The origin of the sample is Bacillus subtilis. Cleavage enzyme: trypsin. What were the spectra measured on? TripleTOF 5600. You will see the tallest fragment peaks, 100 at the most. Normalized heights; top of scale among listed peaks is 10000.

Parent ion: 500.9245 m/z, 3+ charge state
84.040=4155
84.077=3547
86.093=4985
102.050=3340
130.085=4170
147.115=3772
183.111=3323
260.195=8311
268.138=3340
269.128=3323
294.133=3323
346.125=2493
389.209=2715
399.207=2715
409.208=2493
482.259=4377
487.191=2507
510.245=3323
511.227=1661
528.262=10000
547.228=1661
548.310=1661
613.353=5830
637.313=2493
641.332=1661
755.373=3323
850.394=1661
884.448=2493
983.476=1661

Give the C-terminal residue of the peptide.
K, lysine.

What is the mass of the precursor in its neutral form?
By the relation M = (m/z − 1.00728) × 3, M is 1499.752 Da.

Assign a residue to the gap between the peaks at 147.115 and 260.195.
The separation is 113.080, consistent with leucine or isoleucine (L/I) at residue mass 113.084.

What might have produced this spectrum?
ERQNLNEVEELK (near certain, 99%)

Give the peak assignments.
m/z 147.115: y1
m/z 260.195: y2
m/z 528.262: b4
m/z 641.332: b5
m/z 755.373: b6
m/z 983.476: b8
m/z 130.085: y1-NH3
m/z 268.138: b2-H2O
m/z 269.128: b2-NH3
m/z 510.245: b4-H2O
m/z 511.227: b4-NH3
m/z 399.207: int(RQN)

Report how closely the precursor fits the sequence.
The calculated value is m/z 500.9266, and the resulting error is -4.2 ppm.